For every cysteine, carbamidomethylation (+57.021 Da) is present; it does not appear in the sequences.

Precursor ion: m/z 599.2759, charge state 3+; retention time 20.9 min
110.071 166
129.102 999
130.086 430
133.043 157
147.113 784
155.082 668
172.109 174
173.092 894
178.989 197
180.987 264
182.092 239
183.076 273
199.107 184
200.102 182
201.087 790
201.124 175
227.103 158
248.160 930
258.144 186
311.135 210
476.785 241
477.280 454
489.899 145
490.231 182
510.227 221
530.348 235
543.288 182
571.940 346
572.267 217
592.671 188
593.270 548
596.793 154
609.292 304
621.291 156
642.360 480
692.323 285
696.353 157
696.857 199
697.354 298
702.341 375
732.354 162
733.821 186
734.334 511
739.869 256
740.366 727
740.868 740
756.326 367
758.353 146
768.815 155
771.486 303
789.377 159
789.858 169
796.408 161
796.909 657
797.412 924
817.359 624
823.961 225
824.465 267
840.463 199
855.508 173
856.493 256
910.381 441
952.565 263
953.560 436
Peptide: QAEPEKEDIM[Oxidation]VM[Oxidation]DTK
Probability correct: 99%
Modified residues: oxidation on M10 and oxidation on M12
Molecular formula: C73H122N18O30S2
Mass error: +2.4 ppm
Matched intensity: 39%
Backbone bonds with an ion: 8 of 14
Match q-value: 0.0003
Peak assignments:
y1-H2O+ 129.102
y2+ 248.160
y3-H2O++ 173.092
y1+ 147.113
p-H2O+++ 593.270
y12++ 734.334
b8-NH3+ 910.381
y1-NH3+ 130.086
y12-CH4SO++ 702.341
y6+ 756.326
y5+ 609.292
y6-CH4SO+ 692.323
b2-NH3+ 183.076
b2-H2O+ 182.092
y4+ 510.227
b3-H2O+ 311.135
b2+ 200.102
a2+ 172.109
y13-H2O++ 789.858
y10++ 621.291

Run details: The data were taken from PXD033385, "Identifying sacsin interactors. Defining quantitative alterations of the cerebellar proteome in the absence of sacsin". Species listed for the study: Homo sapiens and Mus musculus. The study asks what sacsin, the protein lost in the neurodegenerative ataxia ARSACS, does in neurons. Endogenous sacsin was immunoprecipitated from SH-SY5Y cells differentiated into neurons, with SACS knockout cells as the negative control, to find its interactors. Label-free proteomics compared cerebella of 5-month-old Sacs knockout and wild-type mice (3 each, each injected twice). Proteins were digested with trypsin. Method used for fragmentation: HCD.